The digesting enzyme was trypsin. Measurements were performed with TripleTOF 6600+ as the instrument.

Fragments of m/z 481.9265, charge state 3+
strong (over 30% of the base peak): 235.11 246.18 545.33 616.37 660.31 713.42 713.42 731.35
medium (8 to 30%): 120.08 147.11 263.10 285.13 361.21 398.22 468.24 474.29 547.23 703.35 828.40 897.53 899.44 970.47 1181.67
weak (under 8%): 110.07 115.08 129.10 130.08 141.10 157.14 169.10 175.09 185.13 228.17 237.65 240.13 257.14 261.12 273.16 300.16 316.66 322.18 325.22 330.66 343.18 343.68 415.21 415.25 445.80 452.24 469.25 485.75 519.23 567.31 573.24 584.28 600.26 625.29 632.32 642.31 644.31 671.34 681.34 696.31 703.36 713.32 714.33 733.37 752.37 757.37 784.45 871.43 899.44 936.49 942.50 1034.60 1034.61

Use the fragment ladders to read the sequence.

A neutral mass of 1442.758 Da follows from the precursor at m/z 481.9265 with charge 3+.

Here is the y series, read from the C-terminus and starting from water plus a proton (19.018):
y1 147.11: +128.09 = K
y2 246.18: +99.07 = V
y3 361.21: +115.03 = D
y4 474.29: +113.08 = L/I
y5 545.33: +71.04 = A
y6 616.37: +71.04 = A
y7 713.42: +97.05 = P
y8 784.45: +71.03 = A
y9 897.53: +113.08 = L/I
y10 1034.60: +137.07 = H
y11 1181.67: +147.07 = F
Last y -> MH+ (whole peptide): 262.09 = a gap consistent with D + F, or M + M

b series, N-terminal residue first, counted from a proton (1.007):
b2 263.10: +262.09 = a gap consistent with D + F, or M + M
b4 547.23: +284.13 = a gap consistent with F + H
b5 660.31: +113.08 = L/I
b6 731.35: +71.04 = A
b7 828.40: +97.05 = P
b8 899.44: +71.04 = A
b9 970.47: +71.03 = A

Sequence with mass gaps: [gap 262.09]FHLAPAALDVK. Mass does not tell L from I, so L stands for either.

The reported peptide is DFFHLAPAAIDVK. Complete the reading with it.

262.09 Da is DF, whose residues add up to 262.095.
Peptide mass: 1442.756 Da (calculated).

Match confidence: near certain
Matched peaks: 110.07 (immonium H), 120.08 (immonium F), 129.10 (y1-H2O), 130.08 (y1-NH3), 141.10 (internal AP-CO), 147.11 (y1), 157.14 (internal LA-CO), 169.10 (internal AP), 185.13 (internal LA), 228.17 (y2-H2O), 235.11 (a2), 237.65 (y4^2+), 240.13 (internal APA), 246.18 (y2), 257.14 (internal FH-CO), 263.10 (b2), 273.16 (y5^2+), 285.13 (internal FH), 300.16 (internal AID), 330.66 (b5^2+), 361.21 (y3), 398.22 (internal FHL), 468.24 (internal PAAID), 469.25 (internal FHLA), 474.29 (y4), 485.75 (b9^2+), 519.23 (a4), 545.33 (y5), 547.23 (b4), 567.31 (internal PAAIDV), 616.37 (y6), 632.32 (a5), 642.31 (b5-H2O), 660.31 (b5), 703.36 (a6), 713.42 (y7), 731.35 (b6), 784.45 (y8), 828.40 (b7), 897.53 (y9), 899.44 (b8), 970.47 (b9), 1034.60 (y10), 1181.67 (y11)